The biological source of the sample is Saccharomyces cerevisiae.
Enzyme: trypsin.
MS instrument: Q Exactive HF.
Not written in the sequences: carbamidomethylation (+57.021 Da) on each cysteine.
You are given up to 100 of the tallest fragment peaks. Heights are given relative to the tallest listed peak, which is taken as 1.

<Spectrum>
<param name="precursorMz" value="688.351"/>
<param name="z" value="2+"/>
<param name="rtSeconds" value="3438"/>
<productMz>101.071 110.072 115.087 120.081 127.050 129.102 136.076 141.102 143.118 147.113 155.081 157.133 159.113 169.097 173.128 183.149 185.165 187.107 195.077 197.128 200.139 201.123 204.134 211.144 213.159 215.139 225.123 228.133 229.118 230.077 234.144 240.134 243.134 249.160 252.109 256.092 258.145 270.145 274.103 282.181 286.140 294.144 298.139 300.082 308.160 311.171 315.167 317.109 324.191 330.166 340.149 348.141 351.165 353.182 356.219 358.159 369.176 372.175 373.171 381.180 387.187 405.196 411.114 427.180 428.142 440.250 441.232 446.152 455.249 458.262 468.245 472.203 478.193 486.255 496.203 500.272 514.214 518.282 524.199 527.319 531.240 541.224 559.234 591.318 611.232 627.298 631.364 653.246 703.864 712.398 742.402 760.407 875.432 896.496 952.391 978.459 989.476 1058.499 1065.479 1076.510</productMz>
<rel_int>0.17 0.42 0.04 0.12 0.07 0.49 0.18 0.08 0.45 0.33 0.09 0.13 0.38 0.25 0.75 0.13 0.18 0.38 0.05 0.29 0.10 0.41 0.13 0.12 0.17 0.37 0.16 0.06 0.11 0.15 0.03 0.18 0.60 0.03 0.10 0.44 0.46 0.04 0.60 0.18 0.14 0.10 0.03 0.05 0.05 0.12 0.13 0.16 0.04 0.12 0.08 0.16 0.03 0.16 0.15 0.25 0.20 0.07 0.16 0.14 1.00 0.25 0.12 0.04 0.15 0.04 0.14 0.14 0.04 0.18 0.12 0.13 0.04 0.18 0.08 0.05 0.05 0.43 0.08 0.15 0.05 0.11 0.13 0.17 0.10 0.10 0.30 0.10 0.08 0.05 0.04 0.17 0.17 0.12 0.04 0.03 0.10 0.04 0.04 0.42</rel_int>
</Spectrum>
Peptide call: VSLSNDELLEEK (almost certain)
Monoisotopic mass: 1374.6878 Da; Explained intensity: 37%; Cleavages seen: 9 of 11; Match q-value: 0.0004; From protein: Intracellular protein transport protein USO1 (USO1, P25386); Organism: Saccharomyces cerevisiae; Observed mass: 1374.687 Da
What each peak is: 129.102 y1-H2O | 147.113 y1 | 159.113 a2 | 169.097 b2-H2O | 187.107 b2 | 258.145 y2-H2O | 282.181 b3-H2O | 315.167 int LSN | 317.109 int SND | 340.149 int DEL-H2O | 356.219 int ELL | 358.159 int DEL | 372.175 int LEE | 387.187 y3-H2O | 405.196 y3 | 446.152 int SNDE | 472.203 int NDEL | 500.272 y4-H2O | 518.282 y4 | 631.364 y5 | 742.402 y6-H2O | 760.407 y6 | 875.432 y7 | 989.476 y8 | 1058.499 y9-H2O | 1076.510 y9